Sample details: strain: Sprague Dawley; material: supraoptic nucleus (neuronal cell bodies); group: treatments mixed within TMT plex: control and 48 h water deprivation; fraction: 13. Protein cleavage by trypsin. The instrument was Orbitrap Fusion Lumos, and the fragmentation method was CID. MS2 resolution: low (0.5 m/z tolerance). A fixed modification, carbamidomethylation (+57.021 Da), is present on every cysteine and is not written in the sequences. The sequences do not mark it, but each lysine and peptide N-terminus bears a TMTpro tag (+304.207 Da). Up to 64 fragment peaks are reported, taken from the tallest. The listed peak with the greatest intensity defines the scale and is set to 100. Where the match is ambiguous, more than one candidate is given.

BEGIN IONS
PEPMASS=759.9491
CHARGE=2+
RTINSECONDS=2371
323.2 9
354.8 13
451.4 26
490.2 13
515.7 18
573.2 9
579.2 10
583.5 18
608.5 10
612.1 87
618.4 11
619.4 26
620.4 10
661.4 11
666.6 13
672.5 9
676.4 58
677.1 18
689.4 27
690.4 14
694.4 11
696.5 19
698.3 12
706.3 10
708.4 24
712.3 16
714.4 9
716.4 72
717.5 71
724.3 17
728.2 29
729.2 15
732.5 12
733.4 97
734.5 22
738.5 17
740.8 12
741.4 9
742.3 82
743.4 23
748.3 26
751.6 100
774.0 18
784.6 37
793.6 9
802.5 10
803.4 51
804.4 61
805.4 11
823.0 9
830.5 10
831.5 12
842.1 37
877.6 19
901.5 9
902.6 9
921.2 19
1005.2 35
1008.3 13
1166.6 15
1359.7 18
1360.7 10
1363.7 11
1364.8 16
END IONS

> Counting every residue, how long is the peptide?
9 residues long.

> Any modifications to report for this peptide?
Nope.

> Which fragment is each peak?
y3 +PAK (619.4), y4 +P (716.4), y5 +N (830.5), y6 +A (901.5), b2 +NA (490.2), b3 +Q (618.4), b4 +A (689.4), b5 +N (803.4), a4 (661.4), y1 or y6 2+ (451.4), y3 iso1 (620.4), b4 iso1 (690.4)

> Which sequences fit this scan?
1. NAQANPPAK, 99%

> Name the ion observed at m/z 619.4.
The peak at m/z 619.4 is assigned to y3, which represents the last 3 residues (PAK), charge 1+.